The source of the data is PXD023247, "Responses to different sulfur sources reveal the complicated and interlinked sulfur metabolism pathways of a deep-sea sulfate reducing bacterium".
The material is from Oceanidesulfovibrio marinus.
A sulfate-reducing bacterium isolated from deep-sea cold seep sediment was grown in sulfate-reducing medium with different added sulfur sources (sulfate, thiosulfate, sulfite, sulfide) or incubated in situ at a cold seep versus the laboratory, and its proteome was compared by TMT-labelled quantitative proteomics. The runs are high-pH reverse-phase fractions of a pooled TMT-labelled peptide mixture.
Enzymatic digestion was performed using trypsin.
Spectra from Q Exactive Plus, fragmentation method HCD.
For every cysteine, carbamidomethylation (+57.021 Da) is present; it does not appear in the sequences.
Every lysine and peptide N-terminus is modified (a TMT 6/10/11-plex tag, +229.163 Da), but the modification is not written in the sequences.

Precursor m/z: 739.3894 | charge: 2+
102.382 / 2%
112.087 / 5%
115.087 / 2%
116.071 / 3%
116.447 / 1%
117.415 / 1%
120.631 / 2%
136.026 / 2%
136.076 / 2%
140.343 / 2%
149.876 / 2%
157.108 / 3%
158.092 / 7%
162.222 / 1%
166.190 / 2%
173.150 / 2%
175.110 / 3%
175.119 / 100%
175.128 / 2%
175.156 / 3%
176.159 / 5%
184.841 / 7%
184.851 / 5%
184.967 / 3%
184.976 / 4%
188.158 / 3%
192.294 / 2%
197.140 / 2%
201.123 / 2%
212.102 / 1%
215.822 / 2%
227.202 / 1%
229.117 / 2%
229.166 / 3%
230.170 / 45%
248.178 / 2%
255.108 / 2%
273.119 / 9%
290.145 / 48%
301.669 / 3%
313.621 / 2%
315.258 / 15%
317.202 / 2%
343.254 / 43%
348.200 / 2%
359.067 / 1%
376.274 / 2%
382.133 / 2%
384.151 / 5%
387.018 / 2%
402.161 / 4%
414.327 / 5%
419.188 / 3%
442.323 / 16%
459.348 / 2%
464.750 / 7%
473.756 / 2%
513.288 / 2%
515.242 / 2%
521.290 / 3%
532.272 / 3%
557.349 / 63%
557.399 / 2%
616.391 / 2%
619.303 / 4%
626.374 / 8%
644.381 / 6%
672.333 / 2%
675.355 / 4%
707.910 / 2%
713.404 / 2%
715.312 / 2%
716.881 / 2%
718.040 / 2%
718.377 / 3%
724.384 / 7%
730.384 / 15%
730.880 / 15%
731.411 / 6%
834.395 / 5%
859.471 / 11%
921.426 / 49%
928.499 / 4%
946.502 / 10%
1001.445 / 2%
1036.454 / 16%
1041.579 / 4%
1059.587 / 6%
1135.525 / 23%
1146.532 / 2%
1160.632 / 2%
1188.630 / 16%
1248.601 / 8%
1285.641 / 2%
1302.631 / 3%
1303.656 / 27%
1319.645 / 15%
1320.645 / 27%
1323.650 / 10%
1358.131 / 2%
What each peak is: 175.12 = y(1)+ +R | 290.15 = y(2)+ +D | 419.19 = y(3)+ +E | 532.27 = y(4)+ +L | 619.30 = y(5)+ +S | 834.40 = y(7)+ +SQ | 921.43 = y(8)+ +S | 1036.45 = y(9)+ +D | 1135.53 = y(10)+ +V | 343.25 = b(1)+ +L | 442.32 = b(2)+ +V | 557.35 = b(3)+ +D | 644.38 = b(4)+ +S | 731.41 = b(5)+ +S | 859.47 = b(6)+ +Q | 946.50 = b(7)+ +S | 1059.59 = b(8)+ +L | 1188.63 = b(9)+ +E | 1303.66 = b(10)+ +D | 157.11 = y(1)-H2O+ | 158.09 = y(1)-NH3+ | 273.12 = y(2)-NH3+ | 402.16 = y(3)-NH3+ | 515.24 = y(4)-NH3+ | 626.37 = b(4)-H2O+ | 713.40 = b(5)-H2O+ | 928.50 = b(7)-H2O+ | 1041.58 = b(8)-H2O+ | 1285.64 = b(10)-H2O+ | 315.26 = a(1)+ | 414.33 = a(2)+ | 1160.63 = a(9)+ | 730.38 = precursor-H2O++ | 730.88 = precursor-NH3++ | 201.12 = SL internal | 112.09 = immonium R-NH3 | 230.17 = cleaved tag
Proposed sequence: LVDSSQSLEDR
Confidence: 0.99
Lower-ranked matches: n/a
Modified residues: only the fixed ones; Molecular formula: C58[13C]4H105N16[15N]O24; Error: +1.3 ppm; Explained intensity: 74%; Bonds covered: 10 of 10; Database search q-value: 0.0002; Neutral mass: 1476.764 Da